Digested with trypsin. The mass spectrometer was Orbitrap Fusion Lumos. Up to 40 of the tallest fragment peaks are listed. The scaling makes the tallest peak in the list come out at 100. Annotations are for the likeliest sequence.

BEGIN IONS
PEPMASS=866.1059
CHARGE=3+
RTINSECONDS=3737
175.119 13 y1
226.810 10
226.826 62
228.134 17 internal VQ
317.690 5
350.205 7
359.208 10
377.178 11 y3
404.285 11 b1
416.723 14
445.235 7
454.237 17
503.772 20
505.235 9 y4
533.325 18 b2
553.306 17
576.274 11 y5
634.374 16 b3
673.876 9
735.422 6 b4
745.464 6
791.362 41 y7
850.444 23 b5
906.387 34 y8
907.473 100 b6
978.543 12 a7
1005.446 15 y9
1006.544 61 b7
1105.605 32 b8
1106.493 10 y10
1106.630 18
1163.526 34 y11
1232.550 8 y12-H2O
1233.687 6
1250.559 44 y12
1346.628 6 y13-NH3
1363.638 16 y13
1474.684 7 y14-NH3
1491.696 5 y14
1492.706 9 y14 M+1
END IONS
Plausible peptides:
* (tmtpro)-VETTDGVVQLSGTVDSQAQSDR, probability 0.99
Chemical formula: C100[13C]7H179N29[15N]2O43; Calculated mass: 2595.2949 Da; Precursor mass error: +0.4 ppm; Matched intensity: 73%; Bond coverage: 19 of 21; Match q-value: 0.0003; Residues the ladder does not order: S16-Q17, S20-D21